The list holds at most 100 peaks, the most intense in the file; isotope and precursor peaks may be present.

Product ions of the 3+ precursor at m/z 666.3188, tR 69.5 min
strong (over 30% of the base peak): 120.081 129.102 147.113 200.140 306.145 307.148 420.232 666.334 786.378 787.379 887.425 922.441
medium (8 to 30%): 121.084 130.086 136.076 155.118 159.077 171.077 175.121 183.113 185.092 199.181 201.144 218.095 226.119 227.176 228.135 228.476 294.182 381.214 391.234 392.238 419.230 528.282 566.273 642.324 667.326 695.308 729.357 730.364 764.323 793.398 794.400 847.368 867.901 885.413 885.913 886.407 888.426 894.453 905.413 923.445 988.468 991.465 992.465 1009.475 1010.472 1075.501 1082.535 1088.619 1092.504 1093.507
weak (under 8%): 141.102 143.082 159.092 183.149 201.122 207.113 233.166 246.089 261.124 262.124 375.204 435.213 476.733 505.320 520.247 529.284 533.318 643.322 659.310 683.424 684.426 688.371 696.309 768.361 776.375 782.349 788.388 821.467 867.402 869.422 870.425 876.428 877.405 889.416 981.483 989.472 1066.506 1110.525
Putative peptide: NLFRFDESTTGSNFSFK (confidence 0.99)
Mods: none; Chemical formula: C90H129N23O29; Monoisotopic mass: 1995.9327 Da; Precursor error: +1.0 ppm; Neutral mass: 1995.935 Da
Interpreted peaks: F immonium = 120.081 | F immonium 13C = 121.084 | y1-H2O = 129.102 | y1-NH3 = 130.086 | y1 = 147.113 | int TG = 159.077 | a2 = 200.140 | a2 13C = 201.144 | b2 = 228.135 | y2 = 294.182 | b3 = 375.204 | y3 = 381.214 | y8-H2O++ = 435.213 | y4 = 528.282 | y4 13C = 529.284 | int FRFD = 566.273 | y5 = 642.324 | y5 13C = 643.322 | y6 = 729.357 | y6 13C = 730.364 | y7-H2O = 768.361 | b6-NH3 = 776.375 | y7 = 786.378 | y7 13C = 787.379 | y7 13C2 = 788.388 | b6 = 793.398 | b6 13C = 794.400 | y8-H2O = 869.422 | y8-H2O 13C = 870.425 | y15++ = 885.413 | y15++ 13C = 885.913 | y15++ 13C2 = 886.407 | y8 = 887.425 | y8 13C = 888.426 | a7 = 894.453 | b7-NH3 = 905.413 | b7 = 922.441 | b7 13C = 923.445 | a8 = 981.483 | y9 = 988.468 | y9 13C = 989.472 | b8-H2O = 991.465 | b8-H2O 13C = 992.465 | b8 = 1009.475 | b8 13C = 1010.472 | y10 = 1075.501 | b9-H2O = 1092.504 | b9-H2O 13C = 1093.507 | b9 = 1110.525

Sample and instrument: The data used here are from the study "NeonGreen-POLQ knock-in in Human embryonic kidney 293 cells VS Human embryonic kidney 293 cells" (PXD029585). The origin of the sample is Homo sapiens. Cleaved with trypsin. Acquisition details: instrument Orbitrap Exploris 480, fragmentation HCD.